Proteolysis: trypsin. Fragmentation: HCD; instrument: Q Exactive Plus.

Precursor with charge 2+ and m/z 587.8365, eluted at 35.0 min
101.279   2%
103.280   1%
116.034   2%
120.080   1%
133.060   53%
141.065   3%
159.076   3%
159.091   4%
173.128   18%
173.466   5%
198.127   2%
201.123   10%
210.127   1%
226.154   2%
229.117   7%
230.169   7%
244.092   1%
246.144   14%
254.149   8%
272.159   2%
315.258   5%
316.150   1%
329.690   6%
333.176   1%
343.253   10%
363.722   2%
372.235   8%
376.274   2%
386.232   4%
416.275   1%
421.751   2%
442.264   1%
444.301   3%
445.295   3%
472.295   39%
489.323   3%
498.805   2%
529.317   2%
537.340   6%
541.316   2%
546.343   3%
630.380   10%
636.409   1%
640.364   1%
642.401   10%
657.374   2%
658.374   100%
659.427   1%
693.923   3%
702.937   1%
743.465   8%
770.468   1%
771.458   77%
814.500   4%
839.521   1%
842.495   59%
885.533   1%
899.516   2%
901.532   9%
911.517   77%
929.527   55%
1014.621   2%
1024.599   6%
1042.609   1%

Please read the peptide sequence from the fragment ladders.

Neutral mass 1173.658 Da (precursor m/z 587.8365, 2+).

y series from the C-terminal end, starting value H2O + H+ (19.018):
y1 133.060: +114.042 = N
y2 246.144: +113.084 = L/I
y3 333.176: +87.032 = S
End of the y ladder to MH+: 841.49 = unidentified residues

The b ladder begins at 1.007 (a proton) and is read from the N-terminus:
b1 343.253: +342.246 = L/I with the terminal +229.16
b2 472.295: +129.042 = E
b3 658.374: +186.079 = W
b4 771.458: +113.084 = L/I
b5 842.495: +71.037 = A
b6 929.527: +87.032 = S
b7 1042.609: +113.082 = L/I
Gap from the last b ion to MH+ - H2O: 114.05 = N

The peptide matched here is (tmt)-IEWLASLN; its mass is calculated as 1173.660 Da. Caveat: nothing in these steps tells L from I.

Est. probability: 99%
Explained peaks:
* 116.034 = y1-NH3
* 133.060 = y1
* 141.065 = AS-H2O internal
* 159.076 = AS internal
* 159.091 = imm W
* 173.128 = SL-CO internal
* 201.123 = SL internal
* 229.117 = y2-NH3
* 230.169 = cleaved tag
* 246.144 = y2
* 254.149 = LAS-H2O internal
* 272.159 = LAS internal
* 315.258 = a1
* 316.150 = y3-NH3
* 333.176 = y3
* 343.253 = b1
* 444.301 = a2
* 472.295 = b2
* 630.380 = a3
* 640.364 = b3-H2O
* 658.374 = b3
* 743.465 = a4
* 771.458 = b4
* 814.500 = a5
* 842.495 = b5
* 901.532 = a6
* 911.517 = b6-H2O
* 929.527 = b6
* 1014.621 = a7
* 1024.599 = b7-H2O
* 1042.609 = b7